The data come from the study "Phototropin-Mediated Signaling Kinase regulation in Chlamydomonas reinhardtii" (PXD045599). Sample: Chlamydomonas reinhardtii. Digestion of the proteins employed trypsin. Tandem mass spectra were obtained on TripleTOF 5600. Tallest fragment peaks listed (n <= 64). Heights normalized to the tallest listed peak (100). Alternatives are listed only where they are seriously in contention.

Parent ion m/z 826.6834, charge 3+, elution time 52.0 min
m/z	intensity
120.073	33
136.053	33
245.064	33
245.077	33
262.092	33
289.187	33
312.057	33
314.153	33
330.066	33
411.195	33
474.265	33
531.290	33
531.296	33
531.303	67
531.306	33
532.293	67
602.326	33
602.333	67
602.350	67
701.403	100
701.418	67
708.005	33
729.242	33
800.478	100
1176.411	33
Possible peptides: {"ADNDEEEEEDEEDEVVAGGQAAK": "90%"}
Mods: none; Molecular formula: C97H148N26O50; Mass error: +18.0 ppm; Matched intensity: 29%; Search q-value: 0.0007; Organism: Chlamydomonas reinhardtii; Observed mass: 2477.028 Da; Order taken from the database: A1-E14, G19-Q20, A21-K23
Annotation: 289.187 [y3], 474.265 [y5], 531.290 [y6], 602.326 [y7], 701.403 [y8], 800.478 [y9]